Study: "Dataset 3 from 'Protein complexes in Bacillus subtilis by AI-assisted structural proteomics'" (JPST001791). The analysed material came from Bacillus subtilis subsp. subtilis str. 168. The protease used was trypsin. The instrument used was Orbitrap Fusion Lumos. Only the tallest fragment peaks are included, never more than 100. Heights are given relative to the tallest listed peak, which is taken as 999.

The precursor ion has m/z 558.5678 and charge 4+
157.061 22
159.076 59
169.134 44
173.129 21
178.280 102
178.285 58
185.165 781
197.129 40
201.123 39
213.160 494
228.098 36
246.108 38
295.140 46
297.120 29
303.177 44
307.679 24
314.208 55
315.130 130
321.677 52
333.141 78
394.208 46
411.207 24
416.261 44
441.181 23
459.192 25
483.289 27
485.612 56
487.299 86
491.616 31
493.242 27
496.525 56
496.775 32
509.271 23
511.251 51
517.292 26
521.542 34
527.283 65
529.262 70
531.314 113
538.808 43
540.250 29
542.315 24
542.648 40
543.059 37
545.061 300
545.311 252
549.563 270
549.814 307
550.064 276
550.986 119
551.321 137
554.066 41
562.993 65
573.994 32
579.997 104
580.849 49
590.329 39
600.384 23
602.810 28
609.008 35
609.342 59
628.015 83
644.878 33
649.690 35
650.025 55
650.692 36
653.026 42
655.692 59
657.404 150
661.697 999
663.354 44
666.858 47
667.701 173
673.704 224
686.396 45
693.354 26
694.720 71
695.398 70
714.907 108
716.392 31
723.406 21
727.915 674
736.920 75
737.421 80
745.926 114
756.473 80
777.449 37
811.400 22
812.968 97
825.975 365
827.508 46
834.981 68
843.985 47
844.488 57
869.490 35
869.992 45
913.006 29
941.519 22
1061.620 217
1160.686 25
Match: IVTGSSPVTTQVPHAVGIALAGR (confident, 99%)
Formula: C98H167N29O30
Calculated mass: 2230.2434 Da
Precursor error: -0.6 ppm
Backbone bonds with an ion: 15 of 22
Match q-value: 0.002
Taxon: Bacillus subtilis
Precursor neutral mass: 2230.242 Da
Residues whose order the peaks leave open: I1-V2, G4-S6, P7-V8, P13-H14, A21-R23
Fragment ions:
- 185.165: a2
- 213.160: b2
- 228.098: int(TGS-H2O)
- 246.108: int(TGS)
- 303.177: y3
- 314.208: b3
- 333.141: int(TGSS)
- 416.261: y4
- 487.299: y5
- 527.283: b6-H2O
- 531.314: y11++
- 554.066: p-H2O++++
- 562.993: y17+++
- 580.849: y12++
- 600.384: y6
- 644.878: y13++
- 657.404: y7
- 673.704: y21+++
- 686.396: y14-H2O++
- 695.398: y14++
- 723.406: b8-H2O
- 736.920: y15-H2O++
- 737.421: y15-H2O++ iso1
- 745.926: y15++
- 756.473: y8
- 827.508: y9
- 834.981: y17-H2O++
- 843.985: y17++
- 844.488: y17++ iso1
- 1061.620: y11
- 1160.686: y12